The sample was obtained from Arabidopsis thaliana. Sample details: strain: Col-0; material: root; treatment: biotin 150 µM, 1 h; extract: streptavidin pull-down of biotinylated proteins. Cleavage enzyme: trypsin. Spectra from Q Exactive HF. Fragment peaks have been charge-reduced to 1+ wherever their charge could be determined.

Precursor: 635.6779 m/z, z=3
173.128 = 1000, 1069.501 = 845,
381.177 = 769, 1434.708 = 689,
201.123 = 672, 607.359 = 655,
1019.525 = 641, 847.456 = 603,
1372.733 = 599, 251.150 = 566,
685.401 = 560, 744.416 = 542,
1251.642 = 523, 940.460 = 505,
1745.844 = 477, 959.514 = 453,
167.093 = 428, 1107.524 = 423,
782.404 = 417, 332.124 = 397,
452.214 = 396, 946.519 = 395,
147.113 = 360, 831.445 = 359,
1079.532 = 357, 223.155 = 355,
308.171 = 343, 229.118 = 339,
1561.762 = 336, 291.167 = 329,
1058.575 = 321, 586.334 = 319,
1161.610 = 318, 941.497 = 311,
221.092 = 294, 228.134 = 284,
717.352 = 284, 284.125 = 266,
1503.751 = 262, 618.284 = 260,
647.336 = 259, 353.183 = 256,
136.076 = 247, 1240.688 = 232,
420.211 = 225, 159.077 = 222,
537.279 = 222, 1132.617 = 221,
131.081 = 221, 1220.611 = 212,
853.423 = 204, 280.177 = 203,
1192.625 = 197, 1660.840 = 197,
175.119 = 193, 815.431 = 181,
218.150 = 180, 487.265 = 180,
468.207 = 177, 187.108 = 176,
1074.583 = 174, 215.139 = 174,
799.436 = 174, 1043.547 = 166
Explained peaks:
m/z 147.113: y1 +K
m/z 291.167: y3 +GS
m/z 420.211: y4 +E
m/z 647.336: y6 +NI
m/z 847.456: y8 +SL
m/z 946.519: y9 +V
m/z 1074.583: y10 +Q
m/z 1161.610: y11 +S
m/z 799.436: y15++
m/z 308.171: b2 +H[Carbamidomethyl]I
m/z 607.359: b5 +SLV
m/z 744.416: b6 +H
m/z 831.445: b7 +S
m/z 959.514: b8 +Q
m/z 1058.575: b9 +V
m/z 1372.733: b12 +SLN
m/z 941.497: b8-H2O
m/z 1240.688: b11-H2O
m/z 167.093: a1
m/z 280.177: a2
Hits:
1. H[Carbamidomethyl]ISLVHSQVSLNIEGSK (prob. 0.60)
2. [Carbamidomethyl]-HISLVHSQVSLNIEGSK (prob. 0.10)
Precursor neutral mass: 1904.012 Da